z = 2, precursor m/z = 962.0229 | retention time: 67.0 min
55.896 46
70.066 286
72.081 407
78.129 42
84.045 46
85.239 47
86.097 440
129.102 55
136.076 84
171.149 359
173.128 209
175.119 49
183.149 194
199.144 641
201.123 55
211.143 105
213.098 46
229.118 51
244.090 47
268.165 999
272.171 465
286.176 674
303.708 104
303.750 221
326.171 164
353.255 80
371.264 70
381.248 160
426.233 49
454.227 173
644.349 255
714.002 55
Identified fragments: 175.119 = y1+ +R, 272.171 = y2+ +P, 644.349 = y5+ +PFQ, 199.144 = b2+ +VV, 286.176 = b3+ +S, 268.165 = b3-H2O+, 381.248 = b4-H2O+, 171.149 = a2+, 173.128 = SI-CO internal, 183.149 = IP-CO internal, 201.123 = SI internal, 211.143 = IP internal, 229.118 = LD internal, 244.090 = DQ internal, 326.171 = PLD internal, 454.227 = PLDQ internal, 70.066 = imm. P, 72.081 = imm. V, 84.045 = imm. E-H2O, 86.097 = imm. L/I
Candidate peptides:
#1 VVSIPLDQIEANPFQPR [90%]
Elemental formula: C87H139N23O26 | Calculated monoisotopic mass: 1922.0262 Da | Precursor mass error: +2.6 ppm | Bonds covered: 5 of 16 | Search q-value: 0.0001 | From protein: Chromosome segregation DNA-binding protein (FTRO_0120090, A0A3F3HI76) | Organism: Fructobacillus tropaeoli | Precursor neutral mass: 1922.031 Da | Residues the ladder does not order: I4-N12, P13-Q15

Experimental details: In terms of species, the sample is from Fructobacillus tropaeoli. Conditions of this sample: strain: CRL 2034; material: cell-free extract; medium: MRSf; time: 24 h growth; extract: size-exclusion chromatography selenium peak fraction, trypsin digest. The proteins underwent trypsin digestion. The spectra come from Q Exactive HF, and fragmentation was by HCD.